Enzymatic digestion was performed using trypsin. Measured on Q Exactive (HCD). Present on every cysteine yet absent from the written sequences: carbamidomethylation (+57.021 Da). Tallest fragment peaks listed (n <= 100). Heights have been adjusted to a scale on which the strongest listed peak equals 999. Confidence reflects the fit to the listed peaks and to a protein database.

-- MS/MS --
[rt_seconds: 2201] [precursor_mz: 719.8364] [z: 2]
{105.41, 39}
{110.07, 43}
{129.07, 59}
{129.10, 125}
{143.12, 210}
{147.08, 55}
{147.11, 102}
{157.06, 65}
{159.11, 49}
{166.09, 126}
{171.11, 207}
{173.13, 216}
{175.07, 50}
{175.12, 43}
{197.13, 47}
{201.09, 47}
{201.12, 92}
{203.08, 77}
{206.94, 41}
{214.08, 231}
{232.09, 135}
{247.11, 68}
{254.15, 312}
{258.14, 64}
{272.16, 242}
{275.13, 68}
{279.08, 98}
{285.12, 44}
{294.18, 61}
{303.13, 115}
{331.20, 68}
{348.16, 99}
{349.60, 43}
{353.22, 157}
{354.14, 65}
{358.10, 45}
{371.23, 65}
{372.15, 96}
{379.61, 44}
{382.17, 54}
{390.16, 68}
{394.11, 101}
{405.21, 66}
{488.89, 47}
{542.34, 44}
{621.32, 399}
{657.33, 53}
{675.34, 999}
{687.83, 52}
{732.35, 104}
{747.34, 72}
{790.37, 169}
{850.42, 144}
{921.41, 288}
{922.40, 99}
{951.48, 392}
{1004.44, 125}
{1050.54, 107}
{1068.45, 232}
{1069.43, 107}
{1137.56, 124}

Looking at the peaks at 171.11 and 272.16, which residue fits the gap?
That is a gap of 101.05, so it matches threonine (T) (residue mass 101.05).

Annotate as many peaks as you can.
175.12 y1 +R, 675.34 y6, 790.37 y7 +D, 921.41 y8 +M, 1068.45 y9 +M[+15.9949], 171.11 b2 +AV, 272.16 b3 +T, 371.23 b4 +V, 657.33 y6-18, 254.15 b3-18, 353.22 b4-18, 143.12 a2, 348.16 internal TVM[+15.9949], 394.11 internal M[+15.9949]MD

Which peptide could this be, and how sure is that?
AVTVM[+15.9949]MDPSSTQR - firm
Likely also present: SSGASVTTQPTEFK, 2+, precursor 720.35. Ions: 147.11 y1, 175.07 b2, 232.09 b3, 294.18 y2, 303.13 b4, 390.16 b5, 621.32 y5, 951.48 y8